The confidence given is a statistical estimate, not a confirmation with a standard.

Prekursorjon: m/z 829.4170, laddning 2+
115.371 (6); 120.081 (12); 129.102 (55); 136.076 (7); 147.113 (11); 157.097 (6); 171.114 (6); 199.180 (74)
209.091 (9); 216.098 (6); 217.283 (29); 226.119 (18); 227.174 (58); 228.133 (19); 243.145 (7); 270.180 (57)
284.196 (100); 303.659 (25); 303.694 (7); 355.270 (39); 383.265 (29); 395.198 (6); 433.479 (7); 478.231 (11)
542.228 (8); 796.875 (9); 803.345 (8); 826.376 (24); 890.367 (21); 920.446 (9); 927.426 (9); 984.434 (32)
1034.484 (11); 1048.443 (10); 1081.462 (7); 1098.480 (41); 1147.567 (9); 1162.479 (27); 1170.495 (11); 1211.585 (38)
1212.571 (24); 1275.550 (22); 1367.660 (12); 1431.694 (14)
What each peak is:
y1 +K	147.11
y3 +M[+15.9949]T	395.20
y4 +M[+15.9949]	542.23
y6 +NF	803.35
y7 +S	890.37
y9 +GT	1048.44
y10 +N	1162.48
y11 +L	1275.55
b2 +IL	227.17
b3 +G	284.20
b4 +V	383.27
y1-H2O	129.10
y4-CH4SO	478.23
y7-CH4SO	826.38
y8-CH4SO	927.43
y10-CH4SO	1098.48
y13-CH4SO	1367.66
a2	199.18
a4	355.27
internal GV	157.10
internal LG	171.11
internal LN	228.13
internal LGV	270.18
Imm-F	120.08
Proposed sequence: ILGVLNGTSNFM[+15.9949]M[+15.9949]TK (99%)
Formula: C71H120N18O23S2 | Calculated mass: 1656.8215 Da | Share of listed intensity explained: 70% | Cleavages seen: 10 of 14 | Protein: Homoserine dehydrogenase (IGS65_003390, A0AAX1K4B2) | Position in protein: 155-169 | Measured neutral mass: 1656.819 Da | Residues whose order the peaks leave open: G7-T8, N10-F11, M13-T14

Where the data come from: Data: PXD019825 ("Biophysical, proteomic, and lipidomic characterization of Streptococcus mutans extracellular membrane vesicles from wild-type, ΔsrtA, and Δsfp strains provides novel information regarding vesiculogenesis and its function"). Species: Streptococcus mutans serotype C. Sample details: material: cytoplasmic membrane; medium: Terleckyj defined medium; genotype: wild type. The proteins underwent trypsin digestion. These spectra were measured on Q Exactive HF.